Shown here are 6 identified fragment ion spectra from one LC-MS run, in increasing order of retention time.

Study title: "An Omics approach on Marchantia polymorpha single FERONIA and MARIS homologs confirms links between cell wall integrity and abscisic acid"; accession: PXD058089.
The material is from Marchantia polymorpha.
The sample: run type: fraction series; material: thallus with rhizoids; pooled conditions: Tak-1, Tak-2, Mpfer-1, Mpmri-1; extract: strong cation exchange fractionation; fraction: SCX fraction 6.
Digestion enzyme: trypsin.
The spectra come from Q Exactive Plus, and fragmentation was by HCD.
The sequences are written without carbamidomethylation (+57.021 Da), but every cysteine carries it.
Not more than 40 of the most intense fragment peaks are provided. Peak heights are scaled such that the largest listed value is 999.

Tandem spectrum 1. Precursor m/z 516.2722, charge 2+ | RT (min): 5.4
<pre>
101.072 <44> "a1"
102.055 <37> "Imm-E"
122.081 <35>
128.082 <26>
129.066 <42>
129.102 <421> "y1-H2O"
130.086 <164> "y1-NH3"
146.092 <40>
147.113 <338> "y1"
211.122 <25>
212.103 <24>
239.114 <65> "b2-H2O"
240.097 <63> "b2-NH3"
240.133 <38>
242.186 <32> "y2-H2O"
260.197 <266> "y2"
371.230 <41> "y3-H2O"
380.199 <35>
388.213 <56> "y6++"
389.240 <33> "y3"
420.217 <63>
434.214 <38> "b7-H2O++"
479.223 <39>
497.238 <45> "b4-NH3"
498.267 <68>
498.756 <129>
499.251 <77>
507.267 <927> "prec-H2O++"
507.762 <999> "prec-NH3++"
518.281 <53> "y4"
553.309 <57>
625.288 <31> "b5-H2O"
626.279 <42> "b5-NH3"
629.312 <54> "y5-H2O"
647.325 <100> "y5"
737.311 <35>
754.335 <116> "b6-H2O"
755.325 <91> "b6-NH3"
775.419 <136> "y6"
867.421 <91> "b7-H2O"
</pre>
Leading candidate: QQKEEELK
ID confidence: confident
PTMs: none; Intensity explained: 85%; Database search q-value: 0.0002; Precursor neutral mass: 1030.530 Da

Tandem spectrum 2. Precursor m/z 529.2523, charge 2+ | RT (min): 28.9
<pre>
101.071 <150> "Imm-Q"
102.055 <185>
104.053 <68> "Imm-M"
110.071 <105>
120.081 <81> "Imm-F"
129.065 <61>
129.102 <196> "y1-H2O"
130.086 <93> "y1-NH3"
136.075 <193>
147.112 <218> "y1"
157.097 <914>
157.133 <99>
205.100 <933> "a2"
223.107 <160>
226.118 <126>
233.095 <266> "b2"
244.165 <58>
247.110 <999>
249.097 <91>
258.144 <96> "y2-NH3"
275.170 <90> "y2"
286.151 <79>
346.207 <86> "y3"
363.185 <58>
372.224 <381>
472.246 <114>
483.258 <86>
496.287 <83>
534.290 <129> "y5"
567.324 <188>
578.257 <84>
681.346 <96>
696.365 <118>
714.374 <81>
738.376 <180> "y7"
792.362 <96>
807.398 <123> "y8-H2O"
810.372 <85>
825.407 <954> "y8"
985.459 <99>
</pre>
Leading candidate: TMSGFSTAQK
ID confidence: confident
PTMs: none; Intensity explained: 44%; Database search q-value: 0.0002; From protein: Uncharacterized protein (AXG93_1865s1070, A0A176WG96); Precursor neutral mass: 1056.490 Da
Further peaks fit a co-eluting peptide: ERPLAESSDVQPQK (3+, m/z 528.61): b2 at 286.15 | y3 at 372.22 | b4 at 496.29 | b5 at 567.32 | b6 at 696.37 | y6 at 714.37 | b9 at 985.46

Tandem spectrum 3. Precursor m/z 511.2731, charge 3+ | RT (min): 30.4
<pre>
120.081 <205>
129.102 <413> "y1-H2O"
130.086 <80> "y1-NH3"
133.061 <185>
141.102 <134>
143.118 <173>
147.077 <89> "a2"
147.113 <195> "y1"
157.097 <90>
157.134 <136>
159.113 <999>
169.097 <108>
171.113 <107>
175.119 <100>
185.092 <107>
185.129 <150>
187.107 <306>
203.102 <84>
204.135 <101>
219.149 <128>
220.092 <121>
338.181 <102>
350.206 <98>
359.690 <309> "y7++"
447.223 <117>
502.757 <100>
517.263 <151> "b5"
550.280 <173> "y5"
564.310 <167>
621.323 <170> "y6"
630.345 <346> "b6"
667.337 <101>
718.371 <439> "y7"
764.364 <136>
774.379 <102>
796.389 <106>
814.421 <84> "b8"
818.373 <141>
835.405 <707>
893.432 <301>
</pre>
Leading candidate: SSDKVLPSPATNSTK
ID confidence: fairly confident
PTMs: none; Intensity explained: 31%; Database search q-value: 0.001; Precursor neutral mass: 1530.797 Da

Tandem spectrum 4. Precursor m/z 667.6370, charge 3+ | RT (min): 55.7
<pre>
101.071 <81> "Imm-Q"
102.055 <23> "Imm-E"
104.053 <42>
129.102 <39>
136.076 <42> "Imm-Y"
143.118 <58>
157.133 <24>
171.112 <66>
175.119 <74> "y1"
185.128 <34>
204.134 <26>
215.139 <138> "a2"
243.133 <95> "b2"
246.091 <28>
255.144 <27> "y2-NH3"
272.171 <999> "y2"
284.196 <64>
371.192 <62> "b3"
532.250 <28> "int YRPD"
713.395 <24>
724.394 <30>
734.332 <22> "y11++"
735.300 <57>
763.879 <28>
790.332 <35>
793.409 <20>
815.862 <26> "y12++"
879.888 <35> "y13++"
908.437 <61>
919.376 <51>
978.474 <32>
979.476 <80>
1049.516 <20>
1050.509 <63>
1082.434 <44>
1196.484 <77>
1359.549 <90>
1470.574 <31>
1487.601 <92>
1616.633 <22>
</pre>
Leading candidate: LEQYNYEEEYRPDPR
ID confidence: fairly confident
PTMs: none; Intensity explained: 57%; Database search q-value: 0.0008; From protein: GYF domain-containing protein (AXG93_1231s1160, A0A176VRI1); Precursor neutral mass: 1999.889 Da

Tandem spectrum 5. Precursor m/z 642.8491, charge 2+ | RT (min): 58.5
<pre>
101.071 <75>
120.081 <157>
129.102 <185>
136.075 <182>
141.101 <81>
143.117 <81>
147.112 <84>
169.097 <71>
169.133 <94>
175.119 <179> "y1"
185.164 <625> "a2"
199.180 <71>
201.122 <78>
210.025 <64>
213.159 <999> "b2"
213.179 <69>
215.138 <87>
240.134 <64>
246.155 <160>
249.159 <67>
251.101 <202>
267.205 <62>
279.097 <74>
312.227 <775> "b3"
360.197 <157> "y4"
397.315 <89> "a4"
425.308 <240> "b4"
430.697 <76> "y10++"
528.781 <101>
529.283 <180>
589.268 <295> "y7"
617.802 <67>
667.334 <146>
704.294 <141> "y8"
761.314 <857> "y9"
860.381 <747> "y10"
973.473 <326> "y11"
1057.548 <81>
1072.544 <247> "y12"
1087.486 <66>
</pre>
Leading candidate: LVVIVGDGGDGAGR
ID confidence: confident
PTMs: none; Intensity explained: 68%; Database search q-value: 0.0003; From protein: Uncharacterized protein (AXG93_3049s1000, A0A176VI04); Precursor neutral mass: 1283.684 Da

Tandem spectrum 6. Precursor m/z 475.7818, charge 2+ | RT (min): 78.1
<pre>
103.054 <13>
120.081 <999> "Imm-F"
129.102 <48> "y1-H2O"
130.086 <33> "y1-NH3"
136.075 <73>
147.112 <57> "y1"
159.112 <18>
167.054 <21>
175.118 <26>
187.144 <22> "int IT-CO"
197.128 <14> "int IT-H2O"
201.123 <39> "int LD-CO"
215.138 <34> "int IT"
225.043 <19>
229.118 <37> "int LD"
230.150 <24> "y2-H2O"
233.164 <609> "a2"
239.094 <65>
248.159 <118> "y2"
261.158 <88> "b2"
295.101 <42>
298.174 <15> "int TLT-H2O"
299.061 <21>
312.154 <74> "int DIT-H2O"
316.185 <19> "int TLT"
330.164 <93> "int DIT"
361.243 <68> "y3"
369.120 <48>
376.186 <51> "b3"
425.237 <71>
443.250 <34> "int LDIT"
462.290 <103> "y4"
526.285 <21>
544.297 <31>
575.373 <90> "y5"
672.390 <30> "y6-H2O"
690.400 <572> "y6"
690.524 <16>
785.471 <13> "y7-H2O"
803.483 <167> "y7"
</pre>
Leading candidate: FLDITLTK
ID confidence: confident
PTMs: none; Intensity explained: 88%; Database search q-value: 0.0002; Precursor neutral mass: 949.549 Da